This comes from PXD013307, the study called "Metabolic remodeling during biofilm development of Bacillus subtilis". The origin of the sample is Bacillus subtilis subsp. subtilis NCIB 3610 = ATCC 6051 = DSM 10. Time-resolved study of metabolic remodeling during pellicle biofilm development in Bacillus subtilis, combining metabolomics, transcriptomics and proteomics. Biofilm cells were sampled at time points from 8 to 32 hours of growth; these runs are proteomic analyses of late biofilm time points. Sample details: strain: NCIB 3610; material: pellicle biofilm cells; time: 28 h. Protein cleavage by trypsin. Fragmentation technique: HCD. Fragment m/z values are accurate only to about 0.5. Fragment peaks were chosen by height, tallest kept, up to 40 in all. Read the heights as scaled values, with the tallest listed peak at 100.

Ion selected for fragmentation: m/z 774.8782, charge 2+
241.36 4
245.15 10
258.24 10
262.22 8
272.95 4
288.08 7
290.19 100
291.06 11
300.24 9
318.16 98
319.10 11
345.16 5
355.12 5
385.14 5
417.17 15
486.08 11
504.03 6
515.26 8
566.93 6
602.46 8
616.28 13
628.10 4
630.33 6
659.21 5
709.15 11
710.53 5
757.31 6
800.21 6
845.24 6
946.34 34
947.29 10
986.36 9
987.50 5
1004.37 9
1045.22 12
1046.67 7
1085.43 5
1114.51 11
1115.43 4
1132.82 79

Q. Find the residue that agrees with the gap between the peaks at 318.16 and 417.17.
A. Subtraction gives 99.01, which matches the residue mass of valine (V) (99.07).

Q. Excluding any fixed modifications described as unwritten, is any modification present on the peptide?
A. Modifications to report: none.

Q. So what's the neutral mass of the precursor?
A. Computed: 1547.742 Da. Method: (m/z − 1.00728) × 2.

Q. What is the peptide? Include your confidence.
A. MWVSVTSRPNEDK
Match probability: 99%

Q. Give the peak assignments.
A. y2-NH3 (245.15), y2 (262.22), a2 (290.19), b2-H2O (300.24), b2 (318.16), b3 (417.17), b4-H2O (486.08), y10^2+ (566.93), y5 (602.46), y11^2+ (616.28), y7 (845.24), y8 (946.34), y8 13C (947.29), y10-H2O (1114.51), y10-H2O 13C (1115.43), y10 (1132.82)

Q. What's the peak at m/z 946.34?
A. The peak at m/z 946.34 is the ion y8, which here means the last 8 residues (TSRPNEDK), charge 1+.

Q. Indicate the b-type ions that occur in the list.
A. b2 and b3.

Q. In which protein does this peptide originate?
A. Polyketide synthase PksN (pksN, O31782), residues 4943 to 4955.